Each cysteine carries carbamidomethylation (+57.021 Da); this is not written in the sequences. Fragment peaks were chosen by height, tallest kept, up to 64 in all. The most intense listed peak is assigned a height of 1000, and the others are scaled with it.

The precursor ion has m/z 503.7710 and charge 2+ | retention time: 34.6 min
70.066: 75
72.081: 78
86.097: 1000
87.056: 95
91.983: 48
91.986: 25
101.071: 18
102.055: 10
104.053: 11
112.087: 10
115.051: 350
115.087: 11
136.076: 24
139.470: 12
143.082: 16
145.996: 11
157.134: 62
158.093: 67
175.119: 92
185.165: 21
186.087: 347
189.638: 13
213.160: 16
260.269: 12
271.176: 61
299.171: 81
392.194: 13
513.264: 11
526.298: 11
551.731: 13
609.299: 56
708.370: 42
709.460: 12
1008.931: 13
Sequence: [+43.0058]-AAIVAEYAR
P(correct): 85%
Elemental formula: C44H71N13O14
Precursor mass error: +3.1 ppm
Matched intensity: 86%
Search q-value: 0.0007
Protein match: Small ribosomal subunit protein uS15 (rpsO, A0A191W1T0)
Species: Vibrio anguillarum
Observed mass: 1005.527 Da
Peak annotations:
Imm-L/I	86.097
b1	115.051
b2	186.087
a1	87.056
y1	175.119
b3	299.171
Imm-V	72.081
a2	158.093
a3	271.176
y5	609.299
y6	708.370
Imm-Y	136.076
IV-CO internal	185.165
IV internal	213.160
y3-NH3	392.194
Imm-R-NH3	112.087
Imm-E	102.055

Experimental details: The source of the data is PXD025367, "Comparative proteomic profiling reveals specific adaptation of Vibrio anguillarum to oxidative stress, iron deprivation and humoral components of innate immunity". Sample organism: Vibrio anguillarum. Enzyme: trypsin. Run on Q Exactive, fragmented with HCD.